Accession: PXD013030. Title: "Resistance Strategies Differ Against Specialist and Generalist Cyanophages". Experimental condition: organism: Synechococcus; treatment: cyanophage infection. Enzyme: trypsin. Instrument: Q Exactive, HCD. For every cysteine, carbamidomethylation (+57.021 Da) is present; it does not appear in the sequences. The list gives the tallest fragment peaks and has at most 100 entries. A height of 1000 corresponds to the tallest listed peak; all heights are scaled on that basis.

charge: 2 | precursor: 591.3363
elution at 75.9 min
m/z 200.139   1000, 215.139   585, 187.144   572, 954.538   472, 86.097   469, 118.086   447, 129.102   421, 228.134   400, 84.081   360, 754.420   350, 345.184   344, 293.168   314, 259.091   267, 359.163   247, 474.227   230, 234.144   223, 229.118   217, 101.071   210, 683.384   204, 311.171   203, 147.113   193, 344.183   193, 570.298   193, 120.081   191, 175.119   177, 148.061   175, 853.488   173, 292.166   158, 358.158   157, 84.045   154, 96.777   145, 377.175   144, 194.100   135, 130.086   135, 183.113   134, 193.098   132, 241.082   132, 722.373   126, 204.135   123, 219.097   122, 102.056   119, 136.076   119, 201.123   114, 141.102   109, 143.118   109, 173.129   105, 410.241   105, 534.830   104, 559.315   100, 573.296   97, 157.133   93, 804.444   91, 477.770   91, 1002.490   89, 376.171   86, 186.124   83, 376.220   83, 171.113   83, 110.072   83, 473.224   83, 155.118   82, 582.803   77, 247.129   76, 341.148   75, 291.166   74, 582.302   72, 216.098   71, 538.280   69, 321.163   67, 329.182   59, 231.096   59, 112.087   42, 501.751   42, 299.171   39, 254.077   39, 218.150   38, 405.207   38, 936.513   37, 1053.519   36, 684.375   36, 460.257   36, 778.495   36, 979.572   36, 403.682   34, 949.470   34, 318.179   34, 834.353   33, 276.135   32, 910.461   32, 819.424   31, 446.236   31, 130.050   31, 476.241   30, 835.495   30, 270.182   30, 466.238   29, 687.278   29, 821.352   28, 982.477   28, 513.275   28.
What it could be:
1. NITVALGHSAAK	0.99
Modified residues: none; Elemental formula: C51H88N16O16; Calculated monoisotopic mass: 1180.6564 Da; Mass error: +1.4 ppm; Intensity explained: 36%; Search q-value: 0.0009; Residues whose order the peaks leave open: N1-I2, S9-A10
Assigned peaks: immonium K-NH3 = 84.081, immonium L/I = 86.097, immonium H = 110.072, y(1)-H2O = 129.102, y(1)-NH3 = 130.086, y(1) = 147.113, a(2) = 200.139, y(2)-NH3 = 201.123, y(2) = 218.150, b(2) = 228.134, b(3)-H2O = 311.171, b(3) = 329.182, y(4) = 376.220, b(4)-H2O = 410.241, y(10)++ = 477.770, y(5) = 513.275, y(6) = 570.298, y(7) = 683.384, y(8) = 754.420, y(9) = 853.488, y(10) = 954.538